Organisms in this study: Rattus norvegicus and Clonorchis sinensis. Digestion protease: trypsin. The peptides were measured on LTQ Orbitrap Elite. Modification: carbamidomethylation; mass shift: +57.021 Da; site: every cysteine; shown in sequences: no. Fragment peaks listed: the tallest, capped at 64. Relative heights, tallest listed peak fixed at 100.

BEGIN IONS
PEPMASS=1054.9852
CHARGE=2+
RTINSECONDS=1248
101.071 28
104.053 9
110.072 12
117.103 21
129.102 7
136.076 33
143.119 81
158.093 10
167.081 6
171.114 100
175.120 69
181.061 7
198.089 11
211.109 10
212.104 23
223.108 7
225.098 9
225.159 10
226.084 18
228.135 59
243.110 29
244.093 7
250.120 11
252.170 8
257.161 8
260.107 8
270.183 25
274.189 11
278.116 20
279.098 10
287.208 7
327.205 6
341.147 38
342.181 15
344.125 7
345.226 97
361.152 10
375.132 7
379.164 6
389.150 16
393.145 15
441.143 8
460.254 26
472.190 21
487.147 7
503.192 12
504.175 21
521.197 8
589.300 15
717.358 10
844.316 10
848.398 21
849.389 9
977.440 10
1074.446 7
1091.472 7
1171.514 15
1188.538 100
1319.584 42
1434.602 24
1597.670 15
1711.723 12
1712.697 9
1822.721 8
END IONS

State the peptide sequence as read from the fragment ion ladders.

Precursor neutral mass is 2107.956 Da (m/z 1054.9852, charge state 2+).

Stepping through the y ions from the C-terminus, beginning from water plus a proton (19.018):
y1 175.120: +156.102 = R
y2 274.189: +99.069 = V
y3 345.226: +71.037 = A
y4 460.254: +115.028 = D
y5 589.300: +129.046 = E
y6 717.358: +128.058 = Q
y7 848.398: +131.040 = M
y8 977.440: +129.042 = E
y10 1188.538: +211.098 = maybe N + P; order not shown
y11 1319.584: +131.046 = M
y12 1434.602: +115.018 = D
y13 1597.670: +163.068 = Y
y14 1711.723: +114.053 = N
Interval from the last y ion to the full peptide (MH+): 397.24 = a stretch that the mass alone does not identify

b ladder from the N-terminus, baseline proton = 1.007:
b2 171.114: +170.107 = maybe A + V, or G + L/I; order not shown
b3 270.183: +99.069 = V

Across the two ladders, b 270.183 to the complement of y 1711.723: 128.06 = Q

Reading, N- to C-terminus: <gap 170.107>VQNYDM<gap 211.098>EMQEDAVR (unresolved stretches are given as masses).

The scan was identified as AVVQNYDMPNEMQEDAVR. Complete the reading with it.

- AV: calculated 170.106, observed 170.107
- PN: calculated 211.096, observed 211.098
The peptide's calculated mass is 2107.930 Da.

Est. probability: 0.99
Peak assignments: b2 (171.11) | y10 (1188.54) | y3 (345.23) | a2 (143.12) | y1 (175.12) | int VQ (228.14) | y11 (1319.58) | int PNE (341.15) | Imm-Y (136.08) | int QN (243.11) | Imm-Q (101.07) | y4 (460.25) | b3 (270.18) | y12 (1434.60) | int PN (212.10) | int MPNE (472.19) | int MQED (504.18) | y7 (848.40) | int NY (278.12) | int NE-H2O (226.08) | int EMQ (389.15) | y10-NH3 (1171.51) | y5 (589.30) | int VQN (342.18) | int NYD (393.15) | y13 (1597.67) | y14 (1711.72) | int NEMQ (503.19) | y2 (274.19) | int NY-CO (250.12) | y6 (717.36) | y8 (977.44) | y1-NH3 (158.09) | int YD (279.10) | Imm-M (104.05) | y2-NH3 (257.16) | int MQ (260.11) | b3-H2O (252.17) | int NEM (375.13) | int NE (244.09) | int VVQ (327.21)